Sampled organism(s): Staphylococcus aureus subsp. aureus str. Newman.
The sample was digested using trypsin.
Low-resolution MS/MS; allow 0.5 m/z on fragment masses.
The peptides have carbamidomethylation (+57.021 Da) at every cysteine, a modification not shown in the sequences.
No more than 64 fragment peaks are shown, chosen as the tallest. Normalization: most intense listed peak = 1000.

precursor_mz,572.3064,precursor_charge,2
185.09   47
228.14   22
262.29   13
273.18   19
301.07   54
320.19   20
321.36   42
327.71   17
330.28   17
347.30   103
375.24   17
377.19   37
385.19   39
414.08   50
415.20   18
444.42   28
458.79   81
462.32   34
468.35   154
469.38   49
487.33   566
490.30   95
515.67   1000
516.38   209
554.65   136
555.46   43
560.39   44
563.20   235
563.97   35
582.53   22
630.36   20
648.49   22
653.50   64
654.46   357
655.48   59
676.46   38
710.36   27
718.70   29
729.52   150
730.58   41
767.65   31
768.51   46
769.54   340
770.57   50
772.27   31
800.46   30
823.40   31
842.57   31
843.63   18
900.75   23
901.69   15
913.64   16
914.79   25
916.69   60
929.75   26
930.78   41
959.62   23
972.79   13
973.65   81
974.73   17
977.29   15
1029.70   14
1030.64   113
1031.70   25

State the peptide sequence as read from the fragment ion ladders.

From precursor m/z 572.3064 and charge 2+, the neutral mass comes to 1142.598 Da.

We read the y series from the C-terminus, starting from water plus a proton (19.018):
y(n) 185.09: +166.07 = a stretch of undetermined residues
y(n) 321.36: +136.27 = a stretch of undetermined residues
y(n) 468.35: +146.99 = F
y(n) 654.46: +186.11 = W
y(n) 769.54: +115.08 = D
y(n) 916.69: +147.15 = F
y(n) 973.65: +56.96 = G
y(n) 1030.64: +56.99 = G
Taking the last y ion from MH+ leaves 112.97 = L/I

b series | from N-terminus | start H+ (1.007):
b(n) 228.14: +227.13 = a gap that may be A + R, or K/Q + V, or L/I + N (this step gives no order)
b(n) 375.24: +147.10 = F
b(n) 490.30: +115.06 = D
b(n) 676.46: +186.16 = W
b(n) 823.40: +146.94 = F
b(n) 959.62: +136.22 = a stretch of undetermined residues
From: last b ion; to: whole peptide (MH+ - H2O); difference: 165.97 = a stretch of undetermined residues

The steps fix LGGFDWF(136.22 Da)(166.07 Da), where a mass stands for residues that they leave open. Mass does not tell L from I, so L stands for either.

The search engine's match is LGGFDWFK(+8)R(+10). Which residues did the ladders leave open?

Gap 136.22 -> K(+8) (136.109)
Gap 166.07 -> R(+10) (166.109)
Total: 1142.599 Da calculated, 1142.598 Da from the precursor.

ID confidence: secure, 99%
Fragment annotation: 185.09 (y1), 228.14 (b3), 321.36 (y2), 347.30 (a4), 375.24 (b4), 458.79 (y6++), 462.32 (a5), 468.35 (y3), 469.38 (y3 isotope), 487.33 (y7++), 490.30 (b5), 515.67 (y8++), 563.20 (precursor-H2O++), 654.46 (y4), 655.48 (y4 isotope), 676.46 (b6), 769.54 (y5), 770.57 (y5 isotope), 823.40 (b7), 916.69 (y6), 959.62 (b8), 973.65 (y7), 974.73 (y7 isotope), 1030.64 (y8), 1031.70 (y8 isotope)